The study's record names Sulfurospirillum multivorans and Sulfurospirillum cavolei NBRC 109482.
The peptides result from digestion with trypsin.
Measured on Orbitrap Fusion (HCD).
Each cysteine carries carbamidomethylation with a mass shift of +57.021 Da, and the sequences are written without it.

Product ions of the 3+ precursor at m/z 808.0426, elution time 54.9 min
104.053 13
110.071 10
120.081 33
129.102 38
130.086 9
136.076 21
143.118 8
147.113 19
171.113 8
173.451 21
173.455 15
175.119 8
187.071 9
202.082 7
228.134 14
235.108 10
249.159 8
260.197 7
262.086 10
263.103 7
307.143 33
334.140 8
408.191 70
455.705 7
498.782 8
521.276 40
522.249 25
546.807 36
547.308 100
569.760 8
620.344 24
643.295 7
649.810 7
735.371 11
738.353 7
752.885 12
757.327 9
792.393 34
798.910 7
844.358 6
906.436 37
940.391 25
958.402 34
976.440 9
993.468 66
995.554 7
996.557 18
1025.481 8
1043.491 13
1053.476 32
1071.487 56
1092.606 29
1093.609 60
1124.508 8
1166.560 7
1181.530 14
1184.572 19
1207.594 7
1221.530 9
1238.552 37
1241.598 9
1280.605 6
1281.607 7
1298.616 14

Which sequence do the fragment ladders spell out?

The precursor is at m/z 808.0426, its charge is 3+, and its neutral mass is 2421.106 Da.

Stepping through the y ions from the C-terminus, beginning from water plus a proton (19.018):
y1 147.113: +128.095 = K
y2 307.143: +160.030 = C(+57.02)
y3 408.191: +101.048 = T
y4 521.276: +113.085 = L/I
y5 620.344: +99.068 = V
y6 735.371: +115.027 = D
y7 792.393: +57.022 = G
y8 906.436: +114.043 = N
y9 993.468: +87.032 = S
y10 1124.508: +131.040 = M
y11 1181.530: +57.022 = G
y12 1238.552: +57.022 = G
Subtracting the last y ion from MH+: 1183.56 = residues left unassigned

From a start of one proton (1.007), the b ions read from the N-terminal end:
b 187.071: +186.064 = possibly W, or A + D, or E + G
b 334.140: +147.069 = F
b 757.327: +423.187 = residues left unassigned
b 844.358: +87.031 = S
b 958.402: +114.044 = perhaps N, or G + G
b 1071.487: +113.085 = L/I
b 1184.572: +113.085 = L/I
b 1241.598: +57.026 = G
b 1298.616: +57.018 = G

Sequence with mass gaps: <gap 186.064>F<gap 423.187>S<gap 114.044>LLGGMSNGDVLTCK. Read L as L or I.

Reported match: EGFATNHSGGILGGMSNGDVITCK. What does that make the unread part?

- EG: calculated 186.064, observed 186.064
- ATNH: calculated 423.187, observed 423.187
- GG: calculated 114.043, observed 114.044
The peptide's calculated mass is 2421.105 Da.

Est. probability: 99%
Labelled peaks: 104.053: imm M, 110.071: imm H, 120.081: imm F, 129.102: y1-H2O, 130.086: y1-NH3, 143.118: internal GI-CO, 147.113: y1, 171.113: internal GI, 187.071: b2, 202.082: internal SN, 228.134: internal GGI, 262.086: internal TC, 307.143: y2, 334.140: b3, 408.191: y3, 521.276: y4, 620.344: y5, 649.810: b14++, 735.371: y6, 757.327: b7, 792.393: y7, 844.358: b8, 906.436: y8, 940.391: b10-H2O, 958.402: b10, 976.440: y9-NH3, 993.468: y9, 1043.491: a11, 1053.476: b11-H2O, 1071.487: b11, 1124.508: y10, 1166.560: b12-H2O, 1181.530: y11, 1184.572: b12, 1221.530: y12-NH3, 1238.552: y12, 1241.598: b13, 1280.605: b14-H2O, 1281.607: b14-H2O M+1, 1298.616: b14